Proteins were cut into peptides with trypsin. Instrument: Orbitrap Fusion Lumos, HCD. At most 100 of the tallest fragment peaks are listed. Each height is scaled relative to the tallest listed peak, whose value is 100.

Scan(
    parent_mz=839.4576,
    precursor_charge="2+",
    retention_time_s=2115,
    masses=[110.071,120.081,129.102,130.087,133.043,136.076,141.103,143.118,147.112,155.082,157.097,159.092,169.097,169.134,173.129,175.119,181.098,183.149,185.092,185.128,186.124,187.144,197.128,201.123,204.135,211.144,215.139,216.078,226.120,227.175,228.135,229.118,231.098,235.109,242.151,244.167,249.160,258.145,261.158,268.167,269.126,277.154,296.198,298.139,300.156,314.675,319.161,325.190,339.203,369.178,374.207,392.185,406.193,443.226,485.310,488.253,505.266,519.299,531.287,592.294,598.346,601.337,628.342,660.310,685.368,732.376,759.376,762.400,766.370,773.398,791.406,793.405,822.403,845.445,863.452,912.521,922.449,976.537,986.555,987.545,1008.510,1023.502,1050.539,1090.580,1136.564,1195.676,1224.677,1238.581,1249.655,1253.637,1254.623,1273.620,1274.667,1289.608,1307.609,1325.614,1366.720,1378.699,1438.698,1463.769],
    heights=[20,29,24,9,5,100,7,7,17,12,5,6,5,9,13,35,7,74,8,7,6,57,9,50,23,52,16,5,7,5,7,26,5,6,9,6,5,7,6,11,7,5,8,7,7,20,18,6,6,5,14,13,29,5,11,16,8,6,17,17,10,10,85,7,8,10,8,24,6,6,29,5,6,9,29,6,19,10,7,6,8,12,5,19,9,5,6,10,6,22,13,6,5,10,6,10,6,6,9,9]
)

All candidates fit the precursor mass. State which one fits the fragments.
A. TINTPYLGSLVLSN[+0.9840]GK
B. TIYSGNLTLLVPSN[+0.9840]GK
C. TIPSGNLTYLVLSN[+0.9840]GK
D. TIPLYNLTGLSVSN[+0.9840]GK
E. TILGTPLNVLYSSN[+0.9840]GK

Option D. Compare the matched b and y ions: 6 for A, 6 for B, 7 for C, 14 for D and 6 for E.

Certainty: near certain
Labelled peaks: 129.102: y1-H2O, 130.087: y1-NH3, 136.076: Y immonium, 147.112: y1, 186.124: y2-H2O, 187.144: a2, 197.128: b2-H2O, 204.135: y2, 215.139: b2, 258.145: int(GLS), 319.161: y3, 374.207: int(PLY), 406.193: y4, 488.253: int(PLYN), 505.266: y5, 592.294: y6, 601.337: int(PLYNL), 762.400: y8, 845.445: y9-H2O, 863.452: y9, 976.537: y10, 1090.580: y11, 1253.637: y12, 1366.720: y13, 1463.769: y14